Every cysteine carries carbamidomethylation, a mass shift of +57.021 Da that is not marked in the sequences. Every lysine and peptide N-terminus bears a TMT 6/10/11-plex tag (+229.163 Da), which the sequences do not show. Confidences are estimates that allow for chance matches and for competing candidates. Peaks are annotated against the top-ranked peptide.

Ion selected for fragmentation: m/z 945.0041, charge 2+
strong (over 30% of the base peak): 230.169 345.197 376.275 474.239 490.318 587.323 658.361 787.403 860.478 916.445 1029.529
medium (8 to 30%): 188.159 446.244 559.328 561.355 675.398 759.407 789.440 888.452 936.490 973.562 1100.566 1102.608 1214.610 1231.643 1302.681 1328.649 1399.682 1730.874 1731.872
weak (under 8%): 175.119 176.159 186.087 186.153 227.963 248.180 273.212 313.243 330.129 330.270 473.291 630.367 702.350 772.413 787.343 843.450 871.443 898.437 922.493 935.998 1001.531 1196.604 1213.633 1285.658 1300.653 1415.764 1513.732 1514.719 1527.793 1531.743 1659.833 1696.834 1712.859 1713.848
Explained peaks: 376.275 y1, 490.318 y2, 561.355 y3, 675.398 y4, 789.440 y5, 860.478 y6, 973.562 y7, 1102.608 y8, 1231.643 y9, 1302.681 y10, 1415.764 y11, 345.197 b1, 474.239 b2, 587.323 b3, 658.361 b4, 787.403 b5, 916.445 b6, 1029.529 b7, 1100.566 b8, 1214.610 b9, 1328.649 b10, 1399.682 b11, 1513.732 b12, 473.291 y2-NH3, 772.413 y5-NH3, 843.450 y6-NH3, 1213.633 y9-H2O, 1285.658 y10-NH3, 1527.793 y12-NH3, 898.437 b6-H2O, 1196.604 b9-H2O, 446.244 a2, 559.328 a3, 630.367 a4, 759.407 a5, 888.452 a6, 1001.531 a7, 1300.653 a10, 935.998 prec-H2O 2+, 936.490 prec-NH3 2+, 186.087 internal AN, 330.129 internal AEE, 230.169 whole tag
Proposed peptide: DELAEEIANNANK
Confidence: 99%
Alternatives: nothing close
Modified residues: only the fixed ones
Calculated monoisotopic mass: 1887.9944 Da
Precursor neutral mass: 1887.994 Da
Order taken from the database: none

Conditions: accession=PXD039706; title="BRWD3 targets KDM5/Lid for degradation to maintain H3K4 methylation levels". Material from Drosophila melanogaster was analysed. Recorded for this sample: material: embryos; time: 18-24 h after egg laying; extract: anti-HA immunoprecipitation; mixed conditions: BRWD3-HA IP and Oregon-R control IP, 3 replicates each. Digestion of the proteins employed trypsin. The mass spectrometer used was Orbitrap Fusion, with HCD as the fragmentation method.